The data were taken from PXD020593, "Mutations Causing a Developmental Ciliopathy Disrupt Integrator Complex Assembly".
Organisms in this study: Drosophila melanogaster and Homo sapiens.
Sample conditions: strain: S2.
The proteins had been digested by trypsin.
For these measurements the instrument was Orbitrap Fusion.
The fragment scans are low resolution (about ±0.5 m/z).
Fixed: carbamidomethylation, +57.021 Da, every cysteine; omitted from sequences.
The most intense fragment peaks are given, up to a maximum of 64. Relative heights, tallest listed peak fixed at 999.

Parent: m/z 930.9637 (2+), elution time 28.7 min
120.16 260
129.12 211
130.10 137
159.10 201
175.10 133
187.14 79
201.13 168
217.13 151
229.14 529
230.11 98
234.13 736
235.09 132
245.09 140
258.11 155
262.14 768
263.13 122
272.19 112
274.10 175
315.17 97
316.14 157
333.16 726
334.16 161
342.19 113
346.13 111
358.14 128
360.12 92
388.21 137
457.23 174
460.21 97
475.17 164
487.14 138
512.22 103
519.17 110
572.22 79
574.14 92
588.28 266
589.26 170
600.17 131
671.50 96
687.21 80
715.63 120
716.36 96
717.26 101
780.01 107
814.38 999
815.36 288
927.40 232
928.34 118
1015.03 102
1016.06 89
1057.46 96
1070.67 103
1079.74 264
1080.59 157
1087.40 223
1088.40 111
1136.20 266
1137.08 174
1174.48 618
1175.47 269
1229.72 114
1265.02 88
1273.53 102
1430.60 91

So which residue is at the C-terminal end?
Arginine, written R.

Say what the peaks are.
| m/z | ion |
|---|---|
| 175.10 | y1 +R |
| 274.10 | y2 +V |
| 388.21 | y3 +N |
| 487.14 | y4 +V |
| 717.26 | y6 +ET |
| 814.38 | y7 +P |
| 927.40 | y8 +L |
| 1087.40 | y9 +C |
| 1174.48 | y10 +S |
| 229.14 | b2 +VE |
| 342.19 | b3 +I |
| 457.23 | b4 +D |
| 687.21 | b6 +MV |
| 201.13 | a2 |
| 588.28 | y5 or b5 |
| 1273.53 | b11 or y11 |
| 815.36 | y7 M+1 |
| 928.34 | y8 M+1 |
| 1088.40 | y9 M+1 |
| 1175.47 | y10 M+1 |

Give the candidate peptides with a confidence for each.
VEIDMVSCLPETVNVR
Probability correct: 99%

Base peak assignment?
The m/z 814.38 peak is y7, meaning the last 7 residues (PETVNVR), charge 1+.

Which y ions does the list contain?
y1, y2, y3, y4, y6, y7, y8, y9 and y10.

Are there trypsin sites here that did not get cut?
No.